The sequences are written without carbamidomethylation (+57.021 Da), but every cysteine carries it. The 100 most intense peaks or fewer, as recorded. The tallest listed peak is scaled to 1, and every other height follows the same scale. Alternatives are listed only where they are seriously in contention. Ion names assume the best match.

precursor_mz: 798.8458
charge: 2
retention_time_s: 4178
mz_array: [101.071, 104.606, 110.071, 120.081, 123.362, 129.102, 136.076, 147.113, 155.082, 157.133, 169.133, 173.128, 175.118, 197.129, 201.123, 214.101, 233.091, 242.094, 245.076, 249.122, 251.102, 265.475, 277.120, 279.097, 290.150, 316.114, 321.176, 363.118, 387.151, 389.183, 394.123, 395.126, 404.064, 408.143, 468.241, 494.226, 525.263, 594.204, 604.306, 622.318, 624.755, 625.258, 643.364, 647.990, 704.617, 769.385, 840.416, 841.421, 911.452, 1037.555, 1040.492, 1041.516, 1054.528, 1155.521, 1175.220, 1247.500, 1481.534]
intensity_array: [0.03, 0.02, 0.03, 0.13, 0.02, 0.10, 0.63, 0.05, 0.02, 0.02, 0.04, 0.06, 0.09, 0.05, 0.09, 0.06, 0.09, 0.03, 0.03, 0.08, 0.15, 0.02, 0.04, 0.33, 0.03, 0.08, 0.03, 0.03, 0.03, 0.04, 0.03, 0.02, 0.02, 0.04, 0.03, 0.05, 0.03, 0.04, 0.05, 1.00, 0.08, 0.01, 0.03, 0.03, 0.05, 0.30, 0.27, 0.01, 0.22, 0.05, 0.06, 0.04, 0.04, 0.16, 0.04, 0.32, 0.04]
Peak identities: 147.113 y1, 321.176 y3, 468.241 y4, 525.263 y5, 622.318 y6, 769.385 y7, 840.416 y8, 911.452 y9, 1040.492 y10, 1155.521 y11, 279.097 b2, 129.102 y1-H2O, 604.306 y6-H2O, 251.102 a2, 155.082 int(PG), 245.076 int(DE), 290.150 int(AAF), 316.114 int(DEA), 387.151 int(DEAA), 394.123 int(DYD), 120.081 Imm-F, 136.076 Imm-Y, 841.421 y8 M+1
Call: YDYDEAAFPGFSSK (0.99)
Mods: none
Elemental formula: C74H97N15O25
Calculated mass: 1595.6780 Da
Intensity explained: 69%
Bonds covered: 11 of 13
Neutral mass: 1595.677 Da
Order taken from the database: Y1-D2

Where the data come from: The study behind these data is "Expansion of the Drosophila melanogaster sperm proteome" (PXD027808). The sample was prepared from Drosophila melanogaster. The sample: strain: w1118; material: sperm from seminal vesicles; time: 7 days old; medium: cornmeal medium. Peptides were produced with trypsin as the protease. Tandem mass spectra were obtained on Q Exactive.